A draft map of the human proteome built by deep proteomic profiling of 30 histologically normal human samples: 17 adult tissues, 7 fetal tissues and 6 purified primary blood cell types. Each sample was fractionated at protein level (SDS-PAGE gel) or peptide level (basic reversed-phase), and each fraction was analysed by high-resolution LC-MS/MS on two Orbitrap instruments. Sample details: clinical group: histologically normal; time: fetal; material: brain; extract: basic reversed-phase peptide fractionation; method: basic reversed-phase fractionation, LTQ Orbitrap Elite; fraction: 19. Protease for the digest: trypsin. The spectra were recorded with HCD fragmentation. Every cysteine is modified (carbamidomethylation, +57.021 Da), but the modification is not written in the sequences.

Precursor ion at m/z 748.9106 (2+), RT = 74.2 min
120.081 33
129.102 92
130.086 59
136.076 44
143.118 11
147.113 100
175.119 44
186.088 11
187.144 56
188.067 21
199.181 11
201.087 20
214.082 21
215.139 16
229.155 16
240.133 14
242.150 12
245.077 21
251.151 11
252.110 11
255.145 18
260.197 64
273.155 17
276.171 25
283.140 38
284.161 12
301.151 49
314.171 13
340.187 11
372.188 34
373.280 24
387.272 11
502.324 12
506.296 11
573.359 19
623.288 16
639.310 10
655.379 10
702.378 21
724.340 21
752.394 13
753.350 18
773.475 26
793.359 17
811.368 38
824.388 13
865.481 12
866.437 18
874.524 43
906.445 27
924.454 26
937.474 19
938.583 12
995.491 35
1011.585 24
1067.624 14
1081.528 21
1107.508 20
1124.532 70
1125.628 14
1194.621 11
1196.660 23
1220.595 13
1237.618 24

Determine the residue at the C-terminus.
Lysine [K].

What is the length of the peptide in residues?
14 residues.

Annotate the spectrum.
[(147.113, "y1 +K"), (260.197, "y2 +I"), (373.280, "y3 +L"), (502.324, "y4 +E"), (573.359, "y5 +A"), (773.475, "y7 +SI"), (874.524, "y8 +T"), (1011.585, "y9 +H"), (506.296, "y9++"), (1125.628, "y10 +N"), (1196.660, "y11 +A"), (655.379, "y12++ +L"), (188.067, "b2 +[+43.0058]-GS"), (301.151, "b3 +L"), (372.188, "b4 +A"), (623.288, "b6 +NH"), (724.340, "b7 +T"), (811.368, "b8 +S"), (924.454, "b9 +I"), (995.491, "b10 +A"), (1124.532, "b11 +E"), (1237.618, "b12 +L"), (129.102, "y1-H2O"), (130.086, "y1-NH3"), (283.140, "b3-H2O"), (793.359, "b8-H2O"), (906.445, "b9-H2O"), (1107.508, "b11-NH3"), (1220.595, "b12-NH3"), (273.155, "a3"), (186.088, "internal-AN"), (201.087, "internal-AE"), (252.110, "internal-NH"), (314.171, "internal-IAE")]

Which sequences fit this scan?
[+43.0058]-GSLANHTSIAELIK (confidence 99%)

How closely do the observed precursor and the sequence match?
+4.8 ppm, based on a calculated m/z of 748.9070.

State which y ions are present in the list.
y1, y2, y3, y4, y5, y7, y8, y9, y10, y11 and y12.